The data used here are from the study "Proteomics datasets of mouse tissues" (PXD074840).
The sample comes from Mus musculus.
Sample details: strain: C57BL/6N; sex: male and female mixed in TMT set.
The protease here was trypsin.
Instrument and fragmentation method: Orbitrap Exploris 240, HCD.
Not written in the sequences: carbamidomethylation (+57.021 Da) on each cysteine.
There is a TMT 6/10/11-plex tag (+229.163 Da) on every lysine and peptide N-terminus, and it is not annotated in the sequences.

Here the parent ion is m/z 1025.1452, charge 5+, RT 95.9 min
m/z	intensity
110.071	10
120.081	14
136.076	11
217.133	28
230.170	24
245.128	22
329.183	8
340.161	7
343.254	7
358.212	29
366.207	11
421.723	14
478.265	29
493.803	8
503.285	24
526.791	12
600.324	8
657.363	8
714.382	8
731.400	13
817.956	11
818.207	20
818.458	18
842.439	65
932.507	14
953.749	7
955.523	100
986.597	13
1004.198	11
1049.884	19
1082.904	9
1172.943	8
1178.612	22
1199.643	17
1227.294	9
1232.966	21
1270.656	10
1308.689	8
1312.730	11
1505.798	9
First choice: LCPGGQLPFLLYGTEVHTDTNKIEEFLEAMLCPPRYPK
Conf.: good, 90%
Modified residues: only the fixed ones
Molecular formula: C225[13C]12H369N52[15N]3O64S3
Calculated mass: 5120.6786 Da
Matched intensity: 75%
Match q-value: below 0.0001
Protein match: Chloride intracellular channel protein 1 (Clic1, Q9Z1Q5)
Residues whose order the peaks leave open: P3-G4, P8-F9, G13-E15, T18-E28, A29-C32, P33-K38
Ions assigned: y6 at 986.597 | y6^2+ at 493.803 | y10^2+ at 731.400 | y21^2+ at 1505.798 | y21^3+ at 1004.198 | y22^3+ +H at 1049.884 | y23^3+ +V at 1082.904 | y26^3+ +GTE at 1178.612 | y27^3+ +Y at 1232.966 | y28^3+ +L at 1270.656 | b1 +L at 343.254 | b2 +C at 503.285 | b4 +PG at 657.363 | b5 +G at 714.382 | b6 +Q at 842.439 | b7 +L at 955.523 | b9 +PF at 1199.643 | b10 +L at 1312.730 | int(PF-28) at 217.133 | int(PF) at 245.128 | int(PGGQ) at 340.161 | int(LPF) at 358.212 | Imm-H at 110.071 | Imm-F at 120.081 | Imm-Y at 136.076 | whole tag at 230.170